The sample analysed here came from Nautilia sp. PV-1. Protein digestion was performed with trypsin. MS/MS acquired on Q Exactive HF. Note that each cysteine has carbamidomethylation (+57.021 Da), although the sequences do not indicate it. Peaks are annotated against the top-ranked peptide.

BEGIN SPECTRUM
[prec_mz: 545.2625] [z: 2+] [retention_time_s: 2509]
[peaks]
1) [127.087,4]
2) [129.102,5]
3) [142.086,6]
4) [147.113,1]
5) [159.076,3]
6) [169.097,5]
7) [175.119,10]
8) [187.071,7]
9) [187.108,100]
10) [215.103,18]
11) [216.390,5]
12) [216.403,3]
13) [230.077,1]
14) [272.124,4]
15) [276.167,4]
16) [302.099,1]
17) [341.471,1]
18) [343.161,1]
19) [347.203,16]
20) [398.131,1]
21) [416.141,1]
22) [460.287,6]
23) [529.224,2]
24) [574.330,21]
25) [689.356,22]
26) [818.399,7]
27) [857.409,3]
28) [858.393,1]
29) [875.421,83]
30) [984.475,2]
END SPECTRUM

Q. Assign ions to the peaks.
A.
* 175.12 = y1
* 276.17 = y2
* 347.20 = y3
* 460.29 = y4
* 574.33 = y5
* 689.36 = y6
* 818.40 = y7
* 875.42 = y8
* 215.10 = b2
* 272.12 = b3
* 857.41 = y8-H2O
* 858.39 = y8-NH3
* 187.11 = a2
* 159.08 = internal GE-CO
* 187.07 = internal GE
* 230.08 = internal DN
* 302.10 = internal GED
* 343.16 = internal DNI
* 416.14 = internal GEDN

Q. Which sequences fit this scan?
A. DVGEDNIATR (confidence 0.99)

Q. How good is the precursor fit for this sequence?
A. Using the theoretical m/z of 545.2622, one obtains an error of +0.6 ppm.

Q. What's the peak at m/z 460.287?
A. You are looking at y4 at m/z 460.287, which corresponds to the last 4 residues (IATR), charge 1+.